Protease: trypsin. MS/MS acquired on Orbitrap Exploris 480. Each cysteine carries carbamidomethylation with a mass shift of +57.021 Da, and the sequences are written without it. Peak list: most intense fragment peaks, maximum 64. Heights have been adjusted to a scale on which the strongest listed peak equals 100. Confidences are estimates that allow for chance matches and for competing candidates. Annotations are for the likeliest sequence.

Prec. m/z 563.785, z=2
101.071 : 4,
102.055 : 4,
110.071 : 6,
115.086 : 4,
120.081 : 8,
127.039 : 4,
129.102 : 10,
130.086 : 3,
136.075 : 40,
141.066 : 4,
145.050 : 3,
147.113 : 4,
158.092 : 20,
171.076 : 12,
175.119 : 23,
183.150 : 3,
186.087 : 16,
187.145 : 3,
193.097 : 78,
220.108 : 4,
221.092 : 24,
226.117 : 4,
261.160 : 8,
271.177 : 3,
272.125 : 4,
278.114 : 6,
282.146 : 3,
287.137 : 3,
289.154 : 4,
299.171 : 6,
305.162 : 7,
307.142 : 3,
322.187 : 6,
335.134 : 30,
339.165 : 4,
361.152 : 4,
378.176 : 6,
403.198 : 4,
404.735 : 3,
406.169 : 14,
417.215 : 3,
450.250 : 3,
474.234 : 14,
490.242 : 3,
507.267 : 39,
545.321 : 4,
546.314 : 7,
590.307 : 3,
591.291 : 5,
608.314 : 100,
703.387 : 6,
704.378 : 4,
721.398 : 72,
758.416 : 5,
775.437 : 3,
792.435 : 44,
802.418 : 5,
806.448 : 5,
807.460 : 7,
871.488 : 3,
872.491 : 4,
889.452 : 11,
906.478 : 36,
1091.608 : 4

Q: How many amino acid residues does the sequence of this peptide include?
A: It has 10 residues.

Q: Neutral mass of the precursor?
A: First m/z − 1.00728, then × 2: 1125.555 Da.

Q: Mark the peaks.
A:
| m/z | ion |
|---|---|
| 175.119 | y1 +R |
| 322.187 | y2 +F |
| 450.250 | y3 +Q |
| 507.267 | y4 +G |
| 608.314 | y5 +T |
| 721.398 | y6 +L |
| 792.435 | y7 +A |
| 906.478 | y8 +N |
| 221.092 | b2 +GY |
| 335.134 | b3 +N |
| 406.169 | b4 +A |
| 158.092 | y1-NH3 |
| 305.162 | y2-NH3 |
| 490.242 | y4-NH3 |
| 590.307 | y5-H2O |
| 591.291 | y5-NH3 |
| 703.387 | y6-H2O |
| 704.378 | y6-NH3 |
| 889.452 | y8-NH3 |
| 193.097 | a2 |
| 307.142 | a3 |
| 378.176 | a4 |
| 186.087 | int(NA) |
| 278.114 | int(YN) |
| 287.137 | int(TGQ) |
| 299.171 | int(NAL) |
| 101.071 | Q immonium |
| 120.081 | F immonium |
| 136.075 | Y immonium |

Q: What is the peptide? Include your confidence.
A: GYNALTGQFR, 0.99

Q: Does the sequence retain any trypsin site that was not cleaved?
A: No missed sites.